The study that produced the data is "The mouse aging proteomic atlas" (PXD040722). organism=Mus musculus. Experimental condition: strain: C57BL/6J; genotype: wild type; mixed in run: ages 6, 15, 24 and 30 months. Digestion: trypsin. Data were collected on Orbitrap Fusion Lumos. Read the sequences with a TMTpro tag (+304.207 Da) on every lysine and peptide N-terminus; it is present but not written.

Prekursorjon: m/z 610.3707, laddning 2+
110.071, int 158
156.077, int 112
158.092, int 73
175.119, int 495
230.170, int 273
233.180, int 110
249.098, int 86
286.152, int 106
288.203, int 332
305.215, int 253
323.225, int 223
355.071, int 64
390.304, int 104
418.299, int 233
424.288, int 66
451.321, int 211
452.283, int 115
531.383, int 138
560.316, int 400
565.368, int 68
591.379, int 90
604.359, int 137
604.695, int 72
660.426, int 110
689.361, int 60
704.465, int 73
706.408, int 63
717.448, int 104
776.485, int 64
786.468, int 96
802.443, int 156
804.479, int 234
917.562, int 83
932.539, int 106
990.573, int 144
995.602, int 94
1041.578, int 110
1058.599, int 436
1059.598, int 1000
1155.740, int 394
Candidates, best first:
* LLEGSLQR, probability 99%
Modifications: only the fixed ones
Molecular formula: C47[13C]7H95N13[15N]2O16
Precursor error: +1.0 ppm
Bond coverage: 7 of 7
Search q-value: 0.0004
Species: Mus musculus
Observed mass: 1218.727 Da
Fragment annotation: 158.09 is y1-NH3, 175.12 is y1, 286.15 is y2-NH3, 305.22 is whole tag, 390.30 is a1, 418.30 is b1, 531.38 is b2, 560.32 is y5, 660.43 is b3, 689.36 is y6, 717.45 is b4, 776.49 is a5, 786.47 is b5-H2O, 802.44 is y7, 804.48 is b5, 917.56 is b6